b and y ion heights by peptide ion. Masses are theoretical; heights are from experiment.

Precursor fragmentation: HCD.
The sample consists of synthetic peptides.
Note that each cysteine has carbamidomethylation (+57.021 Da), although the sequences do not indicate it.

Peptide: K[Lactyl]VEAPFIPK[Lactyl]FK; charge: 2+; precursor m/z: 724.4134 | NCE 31
(147.11, 16%) (y1)|(294.18, 17%) (y2)|(300.19, 38%) (b2)|(426.25, 3%) (y6²⁺)|(429.23, 39%) (b3)|(429.24, 39%) (b7²⁺)|(494.30, 6%) (y3)|(500.27, 11%) (b4)
(591.35, 100%) (y4)|(651.36, 2%) (b10²⁺)|(704.43, 4%) (y5)|(744.39, 6%) (b6)|(948.56, 44%) (y7)|(954.53, 2%) (b8)|(1019.59, 7%) (y8)|(1148.64, 21%) (y9)

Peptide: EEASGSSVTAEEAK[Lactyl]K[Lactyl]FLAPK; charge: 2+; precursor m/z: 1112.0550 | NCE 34
(147.11, 20%) (y1)|(244.17, 100%) (y2)|(259.09, 38%) (b2)|(315.20, 55%) (y3)|(330.13, 25%) (b3)|(428.29, 19%) (y4)|(575.36, 36%) (y5)|(775.47, 40%) (y6)
(848.36, 24%) (b9)|(975.59, 26%) (y7)|(1046.62, 27%) (y8)|(1175.67, 21%) (y9)|(1304.71, 28%) (y10)|(1375.75, 39%) (y11)|(1476.79, 60%) (y12)|(1575.86, 18%) (y13)
(1662.89, 13%) (y14)

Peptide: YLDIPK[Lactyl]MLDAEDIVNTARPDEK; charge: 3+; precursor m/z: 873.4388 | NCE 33
(147.11, 3%) (y1)|(276.16, 10%) (y2)|(277.15, 31%) (b2)|(392.18, 100%) (b3)|(465.74, 1%) (y8²⁺)|(488.24, 10%) (y4)|(505.27, 2%) (b4)|(515.27, 2%) (y9²⁺)
(571.81, 1%) (y10²⁺)|(602.32, 1%) (b5)|(644.34, 4%) (y5)|(715.37, 6%) (y6)|(729.37, 4%) (y13²⁺)|(786.88, 2%) (y14²⁺)|(795.39, 1%) (b13²⁺)|(802.43, 1%) (b6)
(816.42, 8%) (y7)|(843.42, 5%) (y15²⁺)|(908.94, 6%) (y16²⁺)|(930.46, 24%) (y8)|(1009.00, 7%) (y17²⁺)|(1029.53, 18%) (y9)|(1057.53, 66%) (y18²⁺)|(1114.07, 3%) (y19²⁺)
(1114.57, 5%) (b19²⁺)|(1142.62, 12%) (y10)|(1161.59, 1%) (b9)|(1171.58, 2%) (y20²⁺)|(1172.08, 3%) (b20²⁺)|(1257.64, 12%) (y11)|(1386.69, 10%) (y12)|(1457.72, 17%) (y13)
(1572.75, 16%) (y14)|(1685.83, 11%) (y15)|(1816.87, 12%) (y16)

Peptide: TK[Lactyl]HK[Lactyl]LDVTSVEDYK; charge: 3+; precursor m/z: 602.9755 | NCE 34
(147.11, 24%) (y1)|(302.17, 100%) (b2)|(310.18, 54%) (y2)|(320.18, 7%) (b4²⁺)|(376.72, 8%) (b5²⁺)|(425.20, 17%) (y3)|(434.23, 51%) (b6²⁺)|(439.23, 21%) (b3)
(483.77, 3%) (b7²⁺)|(534.29, 2%) (b8²⁺)|(554.25, 24%) (y4)|(639.35, 33%) (b4)|(653.31, 24%) (y5)|(740.35, 65%) (y6)|(752.43, 17%) (b5)|(841.39, 58%) (y7)
(853.44, 2%) (y13²⁺)|(867.46, 57%) (b6)|(940.46, 9%) (y8)|(966.53, 10%) (b7)|(1055.49, 10%) (y9)|(1067.57, 1%) (b8)

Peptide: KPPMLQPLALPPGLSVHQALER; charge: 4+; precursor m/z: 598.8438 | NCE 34
(175.12, 29%) (y1)|(348.20, 6%) (b6²⁺)|(396.73, 9%) (b7²⁺)|(402.89, 6%) (y11³⁺)|(435.24, 14%) (y12³⁺)|(488.28, 5%) (y4)|(555.31, 5%) (y10²⁺)|(603.83, 37%) (y11²⁺)
(616.34, 7%) (y5)|(652.36, 100%) (y12²⁺)|(695.39, 19%) (b6)|(753.40, 10%) (y6)|(939.50, 12%) (y8)|(976.56, 17%) (b9)|(1089.65, 7%) (b10)|(1109.61, 9%) (y10)
(1109.62, 9%) (b21²⁺)|(1206.66, 17%) (y11)|(1303.71, 9%) (y12)

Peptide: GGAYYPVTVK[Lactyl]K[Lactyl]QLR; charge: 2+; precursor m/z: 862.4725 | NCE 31
(115.05, 1%) (b2)|(175.12, 18%) (y1)|(186.09, 14%) (b3)|(288.20, 3%) (y2)|(349.15, 32%) (b4)|(416.26, 5%) (y3)|(512.21, 4%) (b5)|(558.34, 1%) (y8²⁺)
(606.87, 13%) (y9²⁺)|(616.38, 9%) (y4)|(688.40, 11%) (y10²⁺)|(708.34, 1%) (b7)|(816.49, 7%) (y5)|(915.56, 7%) (y6)|(1016.61, 25%) (y7)|(1115.68, 6%) (y8)
(1212.73, 100%) (y9)|(1375.79, 6%) (y10)

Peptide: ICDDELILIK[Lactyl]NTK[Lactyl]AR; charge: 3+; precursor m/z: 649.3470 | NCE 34
(175.12, 48%) (y1)|(246.16, 14%) (y2)|(431.24, 11%) (y6²⁺)|(446.27, 19%) (y3)|(487.79, 5%) (y7²⁺)|(547.32, 26%) (y4)|(661.36, 98%) (y5)|(861.48, 100%) (y6)
(974.56, 60%) (y7)|(1087.65, 36%) (y8)|(1200.73, 4%) (y9)

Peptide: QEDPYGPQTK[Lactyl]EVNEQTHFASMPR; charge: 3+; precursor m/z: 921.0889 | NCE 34
(175.12, 55%) (y1)|(258.11, 27%) (b2)|(272.17, 66%) (y2)|(373.14, 39%) (b3)|(403.21, 31%) (y3)|(423.21, 17%) (y7²⁺)|(490.24, 41%) (y4)|(561.28, 86%) (y5)
(659.30, 19%) (y11²⁺)|(690.27, 9%) (b6)|(708.35, 100%) (y6)|(708.84, 22%) (y12²⁺)|(773.36, 31%) (y13²⁺)|(845.41, 71%) (y7)|(873.42, 22%) (y14²⁺)|(923.94, 44%) (y15²⁺)
(946.46, 82%) (y8)|(1036.50, 54%) (y17²⁺)|(1065.01, 70%) (y18²⁺)|(1074.51, 65%) (y9)|(1146.54, 20%) (y19²⁺)|(1195.07, 26%) (y20²⁺)|(1203.56, 39%) (y10)|(1317.60, 87%) (y11)
(1416.67, 63%) (y12)|(1545.71, 47%) (y13)|(1745.83, 21%) (y14)|(1846.88, 22%) (y15)

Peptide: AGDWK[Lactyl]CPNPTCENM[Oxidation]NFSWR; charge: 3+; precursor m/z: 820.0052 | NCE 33
(129.07, 9%) (b2)|(175.12, 100%) (y1)|(244.09, 29%) (b3)|(361.20, 42%) (y2)|(430.17, 30%) (b4)|(448.23, 84%) (y3)|(549.74, 6%) (b9²⁺)|(595.30, 36%) (y4)
(630.29, 68%) (b5)|(709.34, 67%) (y5)|(856.38, 30%) (y6)|(970.42, 41%) (y7)|(1099.46, 45%) (y8)

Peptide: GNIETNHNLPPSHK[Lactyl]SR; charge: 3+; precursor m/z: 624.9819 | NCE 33
(172.07, 34%) (b2)|(175.12, 12%) (y1)|(262.15, 4%) (y2)|(285.16, 10%) (b3)|(300.17, 6%) (y4²⁺)|(343.68, 3%) (y5²⁺)|(392.21, 21%) (y6²⁺)|(440.70, 3%) (b8²⁺)
(440.74, 63%) (y7²⁺)|(462.27, 11%) (y3)|(497.28, 3%) (y8²⁺)|(515.25, 2%) (b5)|(599.33, 11%) (y4)|(622.83, 11%) (y10²⁺)|(679.85, 4%) (y11²⁺)|(686.36, 21%) (y5)
(706.34, 4%) (b13²⁺)|(730.37, 9%) (y12²⁺)|(766.35, 3%) (b7)|(783.41, 76%) (y6)|(794.89, 19%) (y13²⁺)|(851.44, 6%) (y14²⁺)|(880.39, 11%) (b8)|(880.46, 100%) (y7)
(993.47, 16%) (b9)|(993.55, 9%) (y8)|(1107.59, 12%) (y9)

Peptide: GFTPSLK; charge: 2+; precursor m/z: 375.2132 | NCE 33
(147.11, 100%) (y1)|(205.10, 10%) (b2)|(222.64, 4%) (y4²⁺)|(260.20, 91%) (y2)|(347.23, 7%) (y3)|(444.28, 12%) (y4)|(490.23, 8%) (b5)|(545.33, 4%) (y5)